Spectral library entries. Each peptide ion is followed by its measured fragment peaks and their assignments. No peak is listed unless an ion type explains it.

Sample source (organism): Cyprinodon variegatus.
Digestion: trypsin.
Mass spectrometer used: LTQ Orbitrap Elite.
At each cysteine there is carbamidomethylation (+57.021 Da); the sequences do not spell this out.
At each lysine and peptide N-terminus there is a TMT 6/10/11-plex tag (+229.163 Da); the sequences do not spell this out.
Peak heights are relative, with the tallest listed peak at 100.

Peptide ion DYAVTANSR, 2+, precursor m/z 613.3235
136.076 13 imm. Y
158.093 17 y1-NH3
175.119 38 y1
230.170 35 intact tag
235.108 14 internal YA
245.125 19 y2-NH3
262.151 12 y2
345.198 49 b1
359.168 19 y3-NH3
447.232 9 y4
480.265 21 a2
508.261 41 b2
548.279 16 y5
551.303 21 a3
579.298 100 b3
647.348 16 y6
650.371 14 a4
678.367 53 b4
718.386 21 y7
761.405 17 b5-H2O
779.414 32 b5
850.452 15 b6
881.447 62 y8
1225.640 75 prec
Certainty: very strong, 99%

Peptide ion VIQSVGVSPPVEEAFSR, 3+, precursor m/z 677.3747
157.097 26 internal VG
169.133 27 internal PV-CO
175.119 23 y1
185.091 13 internal SP
197.129 14 internal PV
230.171 50 intact tag
326.170 12 internal PVE
329.239 59 b1
442.323 68 b2
480.255 13 y4
570.381 53 b3
609.298 24 y5
629.417 17 a4
639.400 26 b4-H2O
657.414 89 b4
738.342 32 y6
756.477 25 b5
813.503 91 b6
837.406 23 y7
912.566 13 b7
934.462 100 y8
1031.514 63 y9
1118.535 25 y10
Certainty: very strong, 99%

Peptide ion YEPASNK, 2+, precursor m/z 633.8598
230.170 100 intact tag
365.239 26 a1
376.276 9 y1
393.233 25 b1
490.318 8 y2
494.281 20 a2
522.276 28 b2
577.351 12 y3
619.329 4 b3
648.387 5 y4
662.370 5 a4
690.366 5 b4
745.439 49 y5
856.468 5 y6-H2O
874.485 6 y6
1266.708 30 prec
Certainty: very strong, 99%